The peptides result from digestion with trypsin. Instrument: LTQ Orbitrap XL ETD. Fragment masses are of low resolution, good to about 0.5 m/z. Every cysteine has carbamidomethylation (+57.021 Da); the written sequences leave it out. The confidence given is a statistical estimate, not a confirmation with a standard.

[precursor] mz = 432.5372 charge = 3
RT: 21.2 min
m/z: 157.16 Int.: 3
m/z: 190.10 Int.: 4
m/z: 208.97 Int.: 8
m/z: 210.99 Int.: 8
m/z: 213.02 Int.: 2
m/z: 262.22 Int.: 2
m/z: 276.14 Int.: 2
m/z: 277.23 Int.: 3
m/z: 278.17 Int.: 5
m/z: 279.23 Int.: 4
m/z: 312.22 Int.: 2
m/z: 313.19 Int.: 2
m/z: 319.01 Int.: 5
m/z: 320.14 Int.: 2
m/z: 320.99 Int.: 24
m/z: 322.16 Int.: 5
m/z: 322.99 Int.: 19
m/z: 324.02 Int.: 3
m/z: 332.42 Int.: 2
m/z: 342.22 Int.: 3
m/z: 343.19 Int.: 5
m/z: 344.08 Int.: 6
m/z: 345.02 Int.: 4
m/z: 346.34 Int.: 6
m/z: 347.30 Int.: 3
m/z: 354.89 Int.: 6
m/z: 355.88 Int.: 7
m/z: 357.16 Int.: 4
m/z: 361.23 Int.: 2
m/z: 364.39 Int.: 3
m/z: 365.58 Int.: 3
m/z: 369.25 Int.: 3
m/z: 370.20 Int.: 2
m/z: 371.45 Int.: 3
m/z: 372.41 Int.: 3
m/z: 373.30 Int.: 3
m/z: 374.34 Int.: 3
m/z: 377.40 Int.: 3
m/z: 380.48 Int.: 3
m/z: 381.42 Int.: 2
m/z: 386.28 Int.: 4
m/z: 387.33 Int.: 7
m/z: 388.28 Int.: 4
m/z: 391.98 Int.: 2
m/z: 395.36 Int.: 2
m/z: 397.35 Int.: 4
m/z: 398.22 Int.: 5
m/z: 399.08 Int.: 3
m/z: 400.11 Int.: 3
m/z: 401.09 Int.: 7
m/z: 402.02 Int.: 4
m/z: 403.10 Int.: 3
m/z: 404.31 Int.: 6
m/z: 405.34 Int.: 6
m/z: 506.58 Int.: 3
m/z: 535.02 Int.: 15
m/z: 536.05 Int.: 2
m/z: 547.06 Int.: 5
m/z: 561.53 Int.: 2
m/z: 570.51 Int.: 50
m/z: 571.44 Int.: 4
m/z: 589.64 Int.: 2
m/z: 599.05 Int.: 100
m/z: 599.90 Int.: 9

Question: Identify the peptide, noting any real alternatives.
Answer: VGAGSEMEMKEK (very high, 99%)

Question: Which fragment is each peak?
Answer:
276.14: y2
404.31: y3
535.02: y9^2
570.51: y10^2
599.05: y11^2
157.16: b2

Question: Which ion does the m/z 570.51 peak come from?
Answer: For m/z 570.51, the assignment is y10^2: the last 10 residues (AGSEMEMKEK), charge 2+.

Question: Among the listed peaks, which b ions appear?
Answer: b2.